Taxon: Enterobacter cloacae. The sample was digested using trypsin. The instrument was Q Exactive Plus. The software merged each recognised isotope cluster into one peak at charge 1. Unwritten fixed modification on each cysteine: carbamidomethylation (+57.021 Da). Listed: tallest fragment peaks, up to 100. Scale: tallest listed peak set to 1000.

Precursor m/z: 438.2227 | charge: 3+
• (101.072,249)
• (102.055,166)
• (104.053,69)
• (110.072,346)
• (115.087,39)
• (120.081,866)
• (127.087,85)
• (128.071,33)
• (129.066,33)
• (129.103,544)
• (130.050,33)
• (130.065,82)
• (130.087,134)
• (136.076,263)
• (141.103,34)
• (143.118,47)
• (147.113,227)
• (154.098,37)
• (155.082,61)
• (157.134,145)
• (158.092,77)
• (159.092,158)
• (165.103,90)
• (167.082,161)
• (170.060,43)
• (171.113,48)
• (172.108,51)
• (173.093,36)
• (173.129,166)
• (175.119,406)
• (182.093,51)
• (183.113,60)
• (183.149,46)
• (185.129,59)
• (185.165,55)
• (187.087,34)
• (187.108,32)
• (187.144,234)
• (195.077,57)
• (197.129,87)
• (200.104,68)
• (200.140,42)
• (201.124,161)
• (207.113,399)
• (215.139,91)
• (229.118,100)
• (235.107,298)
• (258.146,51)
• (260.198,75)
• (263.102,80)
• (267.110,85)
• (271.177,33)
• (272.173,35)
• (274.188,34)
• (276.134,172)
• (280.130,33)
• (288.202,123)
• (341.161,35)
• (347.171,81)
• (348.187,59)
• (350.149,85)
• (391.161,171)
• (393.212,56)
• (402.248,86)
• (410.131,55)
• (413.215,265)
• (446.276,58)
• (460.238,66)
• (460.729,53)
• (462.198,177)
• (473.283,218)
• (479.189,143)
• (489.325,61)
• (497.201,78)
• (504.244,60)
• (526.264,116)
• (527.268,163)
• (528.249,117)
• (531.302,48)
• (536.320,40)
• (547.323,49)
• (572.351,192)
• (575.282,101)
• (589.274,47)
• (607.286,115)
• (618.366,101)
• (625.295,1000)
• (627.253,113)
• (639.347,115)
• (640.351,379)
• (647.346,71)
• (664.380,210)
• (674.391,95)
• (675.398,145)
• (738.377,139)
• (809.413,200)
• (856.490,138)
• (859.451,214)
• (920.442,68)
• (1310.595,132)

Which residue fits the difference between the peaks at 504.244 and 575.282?
Gap: 71.038 | Match: alanine (A) | Residue mass: 71.037

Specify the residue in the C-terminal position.
Lysine, i.e. K.

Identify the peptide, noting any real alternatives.
* IDFQALPDHEK | firm, 99%

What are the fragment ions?
101.072,immonium Q
102.055,immonium E
110.072,immonium H
120.081,immonium F
129.103,y1-H2O
130.087,y1-NH3
147.113,y1
201.124,a2
207.113,y3^2
229.118,b2
258.146,y2-H2O
347.171,internal FQA
348.187,a3
350.149,internal PDH
391.161,internal DFQ
413.215,y3
460.238,y8-H2O^2
460.729,y8-NH3^2
462.198,internal DFQA
479.189,internal PDHE
504.244,b4
528.249,y4
575.282,b5
607.286,y5-H2O
625.295,y5
738.377,y6
809.413,y7
920.442,y8-NH3

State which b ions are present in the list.
b2, b4 and b5.

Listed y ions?
y1, y3, y4, y5, y6 and y7.

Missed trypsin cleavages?
There are none.

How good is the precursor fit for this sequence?
Calculated m/z: 438.2226; error: +0.3 ppm.